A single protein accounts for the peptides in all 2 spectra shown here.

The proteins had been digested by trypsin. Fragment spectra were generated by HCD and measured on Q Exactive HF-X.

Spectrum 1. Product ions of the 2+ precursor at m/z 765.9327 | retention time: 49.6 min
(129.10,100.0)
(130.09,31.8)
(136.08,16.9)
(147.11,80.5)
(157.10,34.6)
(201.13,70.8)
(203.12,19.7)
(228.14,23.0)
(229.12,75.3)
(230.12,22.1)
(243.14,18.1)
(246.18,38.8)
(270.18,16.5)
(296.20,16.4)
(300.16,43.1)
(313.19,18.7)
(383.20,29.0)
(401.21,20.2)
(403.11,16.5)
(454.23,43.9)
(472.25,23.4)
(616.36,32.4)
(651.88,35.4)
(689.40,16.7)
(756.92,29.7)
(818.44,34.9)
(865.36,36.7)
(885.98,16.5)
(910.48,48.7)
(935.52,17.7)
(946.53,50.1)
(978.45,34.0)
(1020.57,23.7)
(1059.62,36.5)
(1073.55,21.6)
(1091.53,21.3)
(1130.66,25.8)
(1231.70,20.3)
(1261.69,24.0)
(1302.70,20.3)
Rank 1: DLATALKENSELVK 99%
Fragment assignments: 129.10 y(1)-H2O; 147.11 y(1); 229.12 b(2); 201.13 a(2); 946.53 y(8); 454.23 b(5)-H2O; 300.16 b(3); 246.18 y(2); 1059.62 y(9); 651.88 y(12)^2; 818.44 y(7); 616.36 y(11)^2; 130.09 y(1)-NH3; 756.92 precursor-H2O^2; 383.20 b(4)-H2O; 1130.66 y(10); 472.25 b(5); 1231.70 y(11); 401.21 b(4); 243.14 int. EL; 689.40 y(6)

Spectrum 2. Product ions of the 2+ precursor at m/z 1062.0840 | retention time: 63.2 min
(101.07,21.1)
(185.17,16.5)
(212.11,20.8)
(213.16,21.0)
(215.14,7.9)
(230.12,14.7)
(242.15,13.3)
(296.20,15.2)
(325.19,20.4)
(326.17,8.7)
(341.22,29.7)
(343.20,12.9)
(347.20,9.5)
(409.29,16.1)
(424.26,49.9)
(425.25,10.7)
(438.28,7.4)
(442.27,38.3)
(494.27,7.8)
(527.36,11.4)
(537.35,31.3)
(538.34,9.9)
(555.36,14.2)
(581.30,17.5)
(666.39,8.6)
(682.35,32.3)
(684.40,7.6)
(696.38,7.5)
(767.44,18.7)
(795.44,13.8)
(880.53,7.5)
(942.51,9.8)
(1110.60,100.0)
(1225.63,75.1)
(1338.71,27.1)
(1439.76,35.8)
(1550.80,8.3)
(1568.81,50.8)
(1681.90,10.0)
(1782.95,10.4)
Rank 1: VLQTIETIDPAFITSFAEK 99%
Fragment assignments: 1225.63 y(11); 1568.81 y(14); 424.26 b(4)-H2O; 442.27 b(4); 1439.76 y(13); 682.35 y(6); 537.35 b(5)-H2O; 341.22 b(3); 1338.71 y(12); 101.07 imm Q; 213.16 b(2); 212.11 int. QT-H2O; 325.19 int. LQT-H2O; 767.44 b(7)-H2O; 581.30 y(5); 185.17 a(2); 230.12 int. QT; 555.36 b(5); 795.44 y(7); 242.15 int. LQ; 343.20 int. LQT; 527.36 a(5); 1782.95 y(16); 1681.90 y(15); 942.51 y(8); 347.20 y(3); 326.17 int. IDP; 666.39 b(6)-H2O; 1550.80 y(14)-H2O; 215.14 int. TI; 494.27 y(4); 684.40 b(6); 880.53 b(8)-H2O

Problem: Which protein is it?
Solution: Fe-S cluster assembly protein SufD (sufD, A0A1D2LDN5, Brochothrix thermosphacta).

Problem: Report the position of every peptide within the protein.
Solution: VLQTIETIDPAFITSFAEK (2-20), DLATALKENSELVK (117-130).

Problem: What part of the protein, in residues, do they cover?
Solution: The coverage comes to 33 of 436 residues, or 8%.